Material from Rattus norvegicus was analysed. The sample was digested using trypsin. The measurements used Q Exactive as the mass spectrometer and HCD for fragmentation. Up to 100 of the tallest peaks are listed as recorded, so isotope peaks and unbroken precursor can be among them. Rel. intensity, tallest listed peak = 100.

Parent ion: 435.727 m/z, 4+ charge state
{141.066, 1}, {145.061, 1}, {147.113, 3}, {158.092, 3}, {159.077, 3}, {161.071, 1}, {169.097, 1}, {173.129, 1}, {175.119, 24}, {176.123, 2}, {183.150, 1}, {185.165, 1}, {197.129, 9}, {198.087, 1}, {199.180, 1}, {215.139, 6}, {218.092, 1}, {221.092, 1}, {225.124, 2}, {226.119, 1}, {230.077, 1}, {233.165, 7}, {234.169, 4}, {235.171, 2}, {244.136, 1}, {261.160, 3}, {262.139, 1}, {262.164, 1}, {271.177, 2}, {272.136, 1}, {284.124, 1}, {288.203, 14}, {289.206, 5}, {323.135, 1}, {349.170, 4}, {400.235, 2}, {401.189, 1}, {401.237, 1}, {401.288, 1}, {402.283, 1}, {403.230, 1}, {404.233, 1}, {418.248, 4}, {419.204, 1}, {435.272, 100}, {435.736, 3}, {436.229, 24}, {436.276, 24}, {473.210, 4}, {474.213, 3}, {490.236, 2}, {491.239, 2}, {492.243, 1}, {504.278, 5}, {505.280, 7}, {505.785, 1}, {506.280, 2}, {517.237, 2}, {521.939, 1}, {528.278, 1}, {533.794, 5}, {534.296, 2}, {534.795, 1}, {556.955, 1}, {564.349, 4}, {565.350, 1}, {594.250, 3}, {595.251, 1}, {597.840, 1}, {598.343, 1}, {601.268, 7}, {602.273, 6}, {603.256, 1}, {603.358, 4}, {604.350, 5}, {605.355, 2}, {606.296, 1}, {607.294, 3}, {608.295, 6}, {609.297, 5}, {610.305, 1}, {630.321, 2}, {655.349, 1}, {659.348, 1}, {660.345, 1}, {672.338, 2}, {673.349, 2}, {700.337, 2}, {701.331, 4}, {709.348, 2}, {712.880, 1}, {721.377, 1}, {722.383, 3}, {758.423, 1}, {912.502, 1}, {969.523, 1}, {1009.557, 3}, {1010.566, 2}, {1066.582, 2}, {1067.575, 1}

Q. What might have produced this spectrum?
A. ASGTNDKPGGPH[+57.0215]YILR (90%)

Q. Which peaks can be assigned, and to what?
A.
y1 175.119
y2 288.203
y3 401.288
y4 564.349
y5 758.423
y7 912.502
y8 969.523
y9 1066.582
y9++ 533.794
y10++ 597.840
y11++ 655.349
y15+++ 556.955
b2 159.077
y1-NH3 158.092
y2-NH3 271.177
b2-H2O 141.066
b3-H2O 198.087
y1 isotope 176.123
y2 isotope 289.206
y9++ isotope 534.296
y9++ 2nd isotope 534.795
y4 isotope 565.350
y10++ isotope 598.343

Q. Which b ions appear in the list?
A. b2.